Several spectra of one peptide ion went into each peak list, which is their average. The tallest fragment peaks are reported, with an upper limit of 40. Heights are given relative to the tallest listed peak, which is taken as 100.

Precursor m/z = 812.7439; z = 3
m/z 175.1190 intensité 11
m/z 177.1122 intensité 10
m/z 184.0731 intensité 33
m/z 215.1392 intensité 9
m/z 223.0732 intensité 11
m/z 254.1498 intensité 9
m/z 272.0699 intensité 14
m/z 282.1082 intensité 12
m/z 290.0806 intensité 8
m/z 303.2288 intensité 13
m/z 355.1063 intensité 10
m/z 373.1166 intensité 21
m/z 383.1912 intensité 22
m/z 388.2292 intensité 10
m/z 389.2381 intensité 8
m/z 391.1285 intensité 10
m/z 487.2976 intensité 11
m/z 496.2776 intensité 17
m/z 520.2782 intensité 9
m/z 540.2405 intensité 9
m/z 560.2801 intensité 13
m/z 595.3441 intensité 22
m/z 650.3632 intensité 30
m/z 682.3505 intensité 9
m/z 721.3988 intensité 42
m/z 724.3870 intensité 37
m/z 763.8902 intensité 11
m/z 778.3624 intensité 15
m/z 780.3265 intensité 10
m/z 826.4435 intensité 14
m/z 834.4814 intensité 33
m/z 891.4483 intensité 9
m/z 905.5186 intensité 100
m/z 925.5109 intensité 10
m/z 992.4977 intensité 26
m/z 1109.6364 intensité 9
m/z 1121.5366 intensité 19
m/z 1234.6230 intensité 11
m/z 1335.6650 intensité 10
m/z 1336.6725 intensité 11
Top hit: PGVELVEPTSGNT[Phospho]GIALAYVAAAR (45%) or PGVELVEPTS[Phospho]GNTGIALAYVAAAR (35%) or PGVELVEPT[Phospho]SGNTGIALAYVAAAR (20%)
Localization is not certain.
Protein match: Cysteine synthase A (cysK, P0ABK5)
Position in protein: 61-84
Protein's organism: Escherichia coli
Fragment annotation for the first candidate: 905.5186: y9, 721.3988: y7, 724.3870: b7, 834.4814: y8, 650.3632: y6, 595.3441: b6, 383.1912: b4, 496.2776: b5, 175.1190: y1, 487.2976: y5, 388.2292: y4, 254.1498: b3

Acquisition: Sample from Escherichia coli. Fragmentation used: HCD.